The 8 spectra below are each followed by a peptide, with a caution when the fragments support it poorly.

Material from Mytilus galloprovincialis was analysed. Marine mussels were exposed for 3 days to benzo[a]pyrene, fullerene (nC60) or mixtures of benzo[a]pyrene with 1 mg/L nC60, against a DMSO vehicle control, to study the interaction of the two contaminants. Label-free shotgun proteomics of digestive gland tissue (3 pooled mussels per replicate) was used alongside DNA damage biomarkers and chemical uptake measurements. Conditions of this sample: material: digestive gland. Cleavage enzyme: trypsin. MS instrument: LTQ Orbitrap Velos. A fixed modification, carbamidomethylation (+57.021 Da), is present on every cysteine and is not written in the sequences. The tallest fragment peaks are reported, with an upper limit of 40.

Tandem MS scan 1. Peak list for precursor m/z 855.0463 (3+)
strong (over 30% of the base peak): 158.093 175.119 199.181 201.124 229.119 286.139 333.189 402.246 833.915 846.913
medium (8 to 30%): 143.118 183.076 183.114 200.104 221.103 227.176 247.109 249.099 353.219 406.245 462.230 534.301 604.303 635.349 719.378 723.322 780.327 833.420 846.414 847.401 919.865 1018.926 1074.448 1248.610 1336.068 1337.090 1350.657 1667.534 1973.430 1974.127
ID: LDGLQAQYDDECREHESDVQR
Chance of being right: 90%
Lower-ranked matches: none found
Formula: C103H159N33O42S
Error: +5.1 ppm
Stretches of unproven order: L1-D2, L4-Q5, A6-D9, D10-E16, S17-D18, V19-Q20
Peak assignments:
y1+ +R 175.119
y3+ +VQ 402.246
y5+ +SD 604.303
y12++ 780.327
y16++ 1018.926
b2+ +LD 229.119
b3+ +G 286.139
y1-NH3+ 158.093
y17-NH3++ 1074.448
a2+ 201.124
int(QA) 200.104

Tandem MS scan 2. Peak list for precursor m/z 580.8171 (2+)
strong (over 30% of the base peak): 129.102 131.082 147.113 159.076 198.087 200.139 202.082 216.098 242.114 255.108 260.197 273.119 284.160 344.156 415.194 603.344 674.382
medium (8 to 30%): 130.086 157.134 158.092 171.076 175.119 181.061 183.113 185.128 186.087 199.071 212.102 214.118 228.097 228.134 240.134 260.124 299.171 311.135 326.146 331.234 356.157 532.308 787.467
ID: SATNIAASNALK
Chance of being right: 99%
Lower-ranked matches: none found
Formula: C48H85N15O18
Error: -0.0 ppm
Stretches of unproven order: S1-A2, S8-N9
Peak assignments:
y1+ +K 147.113
y2+ +L 260.197
y3+ +A 331.234
y5+ +SN 532.308
y6+ +A 603.344
y7+ +A 674.382
y8+ +I 787.467
b2+ +SA 159.076
b3+ +T 260.124
y1-H2O+ 129.102
y1-NH3+ 130.086
b3-H2O+ 242.114
b4-H2O+ 356.157
a2+ 131.082
int(ASN-H2O) 255.108
int(ASN) 273.119
int(NIA) 299.171
int(AASN) 344.156

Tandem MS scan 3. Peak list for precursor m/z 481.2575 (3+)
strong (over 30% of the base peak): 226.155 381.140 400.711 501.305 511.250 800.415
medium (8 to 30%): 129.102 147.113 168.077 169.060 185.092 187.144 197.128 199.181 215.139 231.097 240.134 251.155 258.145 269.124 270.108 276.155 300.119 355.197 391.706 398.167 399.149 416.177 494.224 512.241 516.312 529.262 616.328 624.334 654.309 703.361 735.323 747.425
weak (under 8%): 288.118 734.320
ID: QGTELIPSDPKEK
Chance of being right: 99%
Lower-ranked matches: none found
Formula: C62H104N16O23
Error: +3.2 ppm
Stretches of unproven order: Q1-E4, P10-K11
Peak assignments:
y1+ +K 147.113
y2+ +E 276.155
y4+ +PK 501.305
y4++ 251.155
y5+ +D 616.328
y6+ +S 703.361
y7+ +P 800.415
y7++ 400.711
b4+ 416.177
b5+ +L 529.262
y1-H2O+ 129.102
y2-H2O+ 258.145
y7-H2O++ 391.706
b2-H2O+ 168.077
b2-NH3+ 169.060
b3-H2O+ 269.124
b3-NH3+ 270.108
b4-H2O+ 398.167
b4-NH3+ 399.149
b5-H2O+ 511.250
b6-H2O+ 624.334
int(PS) 185.092
int(PK) 226.155
int(TE) 231.097
int(GTE) 288.118
int(PSD) 300.119
int(PKE) 355.197
int(PSDPKE) 654.309

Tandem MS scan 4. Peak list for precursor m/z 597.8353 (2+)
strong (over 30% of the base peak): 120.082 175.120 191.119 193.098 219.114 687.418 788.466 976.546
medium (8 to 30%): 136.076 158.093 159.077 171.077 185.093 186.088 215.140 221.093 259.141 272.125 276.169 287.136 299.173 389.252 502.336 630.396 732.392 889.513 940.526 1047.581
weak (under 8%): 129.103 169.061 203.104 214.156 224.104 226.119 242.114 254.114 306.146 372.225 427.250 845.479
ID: FASTTGQLLTR
Chance of being right: 99%
Lower-ranked matches: none found
Formula: C52H87N15O17
Error: +13.1 ppm
Stretches of unproven order: none
Peak assignments:
y1+ +R 175.120
y2+ +T 276.169
y3+ +L 389.252
y4+ +L 502.336
y5+ +Q 630.396
y6+ +G 687.418
y7+ +T 788.466
y8+ +T 889.513
y9+ +S 976.546
y10+ +A 1047.581
b2+ +FA 219.114
b3+ +S 306.146
y1-NH3+ 158.093
y2-NH3+ 259.141
y3-NH3+ 372.225
a2+ 191.119
int(AS) 159.077
int(TT-H2O) 185.093
int(GQ) 186.088
int(TT) 203.104
int(LT) 215.140
int(TGQ) 287.136
int(GQL) 299.173
imm. F 120.082

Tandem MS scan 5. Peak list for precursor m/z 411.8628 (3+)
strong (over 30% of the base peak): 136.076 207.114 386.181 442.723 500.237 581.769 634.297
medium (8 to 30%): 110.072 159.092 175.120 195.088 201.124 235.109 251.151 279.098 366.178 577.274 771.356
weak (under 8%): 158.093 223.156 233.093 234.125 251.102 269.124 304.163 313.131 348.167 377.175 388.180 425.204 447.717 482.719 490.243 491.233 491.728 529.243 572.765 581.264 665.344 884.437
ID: AYDLHGSWER
Chance of being right: 99%
Lower-ranked matches: none found
Formula: C55H76N16O17
Error: +7.4 ppm
Stretches of unproven order: none
Peak assignments:
y1+ +R 175.120
y2+ +E 304.163
y3+ +W 490.243
y4+ +S 577.274
y5+ +G 634.297
y6+ +H 771.356
y6++ 386.181
y7+ +L 884.437
y7++ 442.723
y8++ +D 500.237
y9++ +Y 581.769
y9+++ 388.180
b2+ +AY 235.109
y1-NH3+ 158.093
y6-H2O++ 377.175
y8-H2O++ 491.233
y8-NH3++ 491.728
y9-H2O++ 572.765
a2+ 207.114
int(HG) 195.088
int(LH-CO) 223.156
int(YD-CO) 251.102
int(LH) 251.151
int(YD) 279.098
int(DLH) 366.178
int(YDLH) 529.243
imm. H 110.072
imm. Y 136.076
imm. W 159.092

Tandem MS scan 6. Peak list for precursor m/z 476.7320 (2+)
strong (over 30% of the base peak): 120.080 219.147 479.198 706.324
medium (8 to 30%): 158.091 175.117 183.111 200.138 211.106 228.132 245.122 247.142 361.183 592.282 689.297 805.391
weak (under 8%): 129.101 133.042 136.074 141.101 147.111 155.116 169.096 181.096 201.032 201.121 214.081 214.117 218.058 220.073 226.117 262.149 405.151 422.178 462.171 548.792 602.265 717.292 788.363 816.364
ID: FVNLGCSR
Chance of being right: 99%
Lower-ranked matches: none found
Formula: C40H65N13O12S
Error: -10.7 ppm
Stretches of unproven order: none
Peak assignments:
y1+ +R 175.117
y2+ +S 262.149
y3+ +C 422.178
y4+ +G 479.198
y5+ +L 592.282
y6+ +N 706.324
y7+ +V 805.391
b2+ +FV 247.142
b3+ +N 361.183
y1-NH3+ 158.091
y2-NH3+ 245.122
y3-NH3+ 405.151
y4-NH3+ 462.171
y6-NH3+ 689.297
y7-NH3+ 788.363
a2+ 219.147
int(NL-CO) 200.138
int(VN) 214.117
int(GC) 218.058
int(NL) 228.132
imm. F 120.080
imm. C(cam) 133.042

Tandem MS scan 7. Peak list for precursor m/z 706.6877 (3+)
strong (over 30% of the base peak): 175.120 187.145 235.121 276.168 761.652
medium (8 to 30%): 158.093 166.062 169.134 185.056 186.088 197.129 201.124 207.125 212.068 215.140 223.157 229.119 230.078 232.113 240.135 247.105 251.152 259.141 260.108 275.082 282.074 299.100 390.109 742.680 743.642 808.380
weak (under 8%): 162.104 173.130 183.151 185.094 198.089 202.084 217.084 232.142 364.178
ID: TLDNCVIFPHLGSATTDTR
Chance of being right: 60%
Lower-ranked matches: none found
Peak assignments:
y1+ +R 175.120
y2+ +T 276.168
y8+ 808.380
b2+ +TL 215.140
y1-NH3+ 158.093
y2-NH3+ 259.141
b2-H2O+ 197.129
a2+ 187.145
int(DNC) 390.109

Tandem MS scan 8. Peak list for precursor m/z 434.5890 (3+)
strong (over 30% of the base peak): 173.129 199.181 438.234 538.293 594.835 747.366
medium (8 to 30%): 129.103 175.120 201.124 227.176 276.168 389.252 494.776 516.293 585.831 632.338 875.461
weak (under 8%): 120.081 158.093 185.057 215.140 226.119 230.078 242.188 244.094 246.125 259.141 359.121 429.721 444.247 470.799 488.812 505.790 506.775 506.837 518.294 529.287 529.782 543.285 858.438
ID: LLSLKDNELTR
Chance of being right: 99%
Lower-ranked matches: none found
Formula: C56H100N16O19
Error: +7.8 ppm
Stretches of unproven order: none
Peak assignments:
y1+ +R 175.120
y2+ +T 276.168
y3+ +L 389.252
y4+ +E 518.294
y5+ +N 632.338
y6+ +D 747.366
y7+ +K 875.461
y7++ 438.234
y8++ +L 494.776
y9++ +S 538.293
y10++ +L 594.835
b2+ +LL 227.176
y1-NH3+ 158.093
y2-NH3+ 259.141
y7-NH3+ 858.438
y7-NH3++ 429.721
y9-H2O++ 529.287
y9-NH3++ 529.782
y10-H2O++ 585.831
a2+ 199.181
int(LS-CO) 173.129
int(LS) 201.124
int(LT) 215.140
int(DN) 230.078
int(LK) 242.188
int(NE) 244.094
int(DNE) 359.121
int(SLKD) 444.247